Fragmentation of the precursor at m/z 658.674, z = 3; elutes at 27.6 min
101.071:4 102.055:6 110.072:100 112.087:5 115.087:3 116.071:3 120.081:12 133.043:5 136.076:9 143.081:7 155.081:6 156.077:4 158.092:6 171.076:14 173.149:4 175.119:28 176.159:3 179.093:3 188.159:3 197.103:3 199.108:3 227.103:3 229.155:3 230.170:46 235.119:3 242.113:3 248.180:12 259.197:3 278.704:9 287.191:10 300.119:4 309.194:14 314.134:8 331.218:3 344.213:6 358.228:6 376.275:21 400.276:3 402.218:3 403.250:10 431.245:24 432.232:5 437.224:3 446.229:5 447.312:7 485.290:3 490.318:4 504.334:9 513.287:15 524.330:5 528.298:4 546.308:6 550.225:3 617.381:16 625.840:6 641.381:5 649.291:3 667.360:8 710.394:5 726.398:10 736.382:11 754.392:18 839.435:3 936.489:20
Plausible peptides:
#1 (+229.16)-GPEPGSHFPEGEHVIR [high]
PTMs: a TMT 6/10/11-plex tag on the N-terminus
Chemical formula: C85[13C]4H133N24[15N]O26
Theoretical neutral mass: 1972.9958 Da
Intensity explained: 57%
Cleavages seen: 10 of 15
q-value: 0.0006
Protein match: Sushi repeat-containing protein SRPX2 (SRPX2, O60687)
Location: 225-240
Species: Homo sapiens
Order not shown by the fragments: P2-E3, P4-G5, G11-E12, H13-I15
Peak assignments: 110.072 -> imm. H; 230.170 -> intact tag; 175.119 -> y1; 936.489 -> y8; 754.392 -> b6; 513.287 -> b3; 120.081 -> imm. F; 736.382 -> b6-H2O; 726.398 -> a6; 287.191 -> b1; 667.360 -> b5; 158.092 -> y1-NH3; 102.055 -> imm. E; 155.081 -> internal PG; 710.394 -> y6; 112.087 -> imm. R-NH3; 524.330 -> y4; 446.229 -> b7 2+; 649.291 -> internal PEGEHV; 485.290 -> a3; 839.435 -> y7; 437.224 -> b7-H2O 2+; 550.225 -> internal PEGEH; 199.108 -> internal PE-CO; 259.197 -> a1; 242.113 -> internal PGS; 227.103 -> internal PE

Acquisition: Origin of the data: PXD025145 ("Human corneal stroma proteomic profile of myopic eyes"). The sample was taken from Homo sapiens. Experimental condition: run type: fraction series; material: corneal stroma tissue (surgical lenticule); clinical group: myopia; tmt channels: low myopia (3 pools) and high myopia (3 pools); fraction: fraction 2. The enzyme used for digestion was trypsin. Fragmentation was carried out by HCD, with Q Exactive as the instrument.